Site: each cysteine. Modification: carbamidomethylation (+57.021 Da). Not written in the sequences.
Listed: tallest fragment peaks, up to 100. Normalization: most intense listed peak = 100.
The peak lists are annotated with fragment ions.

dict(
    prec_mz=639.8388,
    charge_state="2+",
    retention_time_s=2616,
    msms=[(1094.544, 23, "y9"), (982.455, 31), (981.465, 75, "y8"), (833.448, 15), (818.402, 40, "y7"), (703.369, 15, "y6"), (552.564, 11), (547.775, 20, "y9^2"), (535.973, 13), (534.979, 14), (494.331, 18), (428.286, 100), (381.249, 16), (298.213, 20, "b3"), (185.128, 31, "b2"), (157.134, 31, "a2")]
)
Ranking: {"AIIYN[+0.9840]EEARAK": 0.90}
Chemical formula: C56H91N15O19 | Matched intensity: 54% | Bonds covered: 4 of 10 | Taxon: Aquifex aeolicus | Observed mass: 1277.663 Da

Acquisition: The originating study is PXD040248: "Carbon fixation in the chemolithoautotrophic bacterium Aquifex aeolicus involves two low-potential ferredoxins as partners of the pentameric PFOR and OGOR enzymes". Organism of origin: Aquifex aeolicus. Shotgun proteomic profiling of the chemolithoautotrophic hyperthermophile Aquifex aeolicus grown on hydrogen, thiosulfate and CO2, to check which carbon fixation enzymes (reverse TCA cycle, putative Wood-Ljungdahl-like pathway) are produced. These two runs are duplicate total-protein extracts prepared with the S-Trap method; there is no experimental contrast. Conditions of this sample: strain: VF5; material: cells; medium: SME mineral medium with H2/CO2 and thiosulfate; time: late exponential phase; extract: soluble fraction. Digestion protease: trypsin. Spectra from Q Exactive, fragmentation method HCD.